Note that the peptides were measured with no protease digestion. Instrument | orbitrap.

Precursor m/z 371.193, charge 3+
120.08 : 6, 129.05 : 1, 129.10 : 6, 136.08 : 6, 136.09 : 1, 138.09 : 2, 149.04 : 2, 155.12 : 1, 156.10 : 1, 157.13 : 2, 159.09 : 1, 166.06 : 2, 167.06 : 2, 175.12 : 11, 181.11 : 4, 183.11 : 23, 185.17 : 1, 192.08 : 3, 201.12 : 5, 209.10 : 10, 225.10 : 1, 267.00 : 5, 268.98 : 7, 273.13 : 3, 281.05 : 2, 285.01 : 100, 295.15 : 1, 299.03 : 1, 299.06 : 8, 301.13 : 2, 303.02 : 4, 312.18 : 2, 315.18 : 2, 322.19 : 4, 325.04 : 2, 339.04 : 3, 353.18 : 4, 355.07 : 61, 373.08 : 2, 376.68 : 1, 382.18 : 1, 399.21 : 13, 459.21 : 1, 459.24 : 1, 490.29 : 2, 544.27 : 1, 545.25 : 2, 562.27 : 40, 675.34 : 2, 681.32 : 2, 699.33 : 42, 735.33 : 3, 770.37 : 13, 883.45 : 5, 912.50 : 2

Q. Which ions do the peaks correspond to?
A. y1 (175.12) | y2 (312.18) | y3 (399.21) | y4 (562.27) | y5 (699.33) | y6 (770.37) | y7 (883.45) | y2-NH3 (295.15) | y3-NH3 (382.18) | y4-H2O (544.27) | y4-NH3 (545.25) | y5-H2O (681.32) | y6-H2O++ (376.68) | a2 (201.12) | LAH internal (322.19) | imm. Y (136.08)

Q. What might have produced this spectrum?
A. EVLAHYSHR
Confidence: 0.99

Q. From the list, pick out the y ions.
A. y1, y2, y3, y4, y5, y6 and y7.

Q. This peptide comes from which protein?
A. LIX1-like protein (LIX1L, Q8IVB5), residues 258 to 266.

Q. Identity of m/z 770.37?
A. Identity of m/z 770.37: y6 - the last 6 residues (AHYSHR), charge 1+.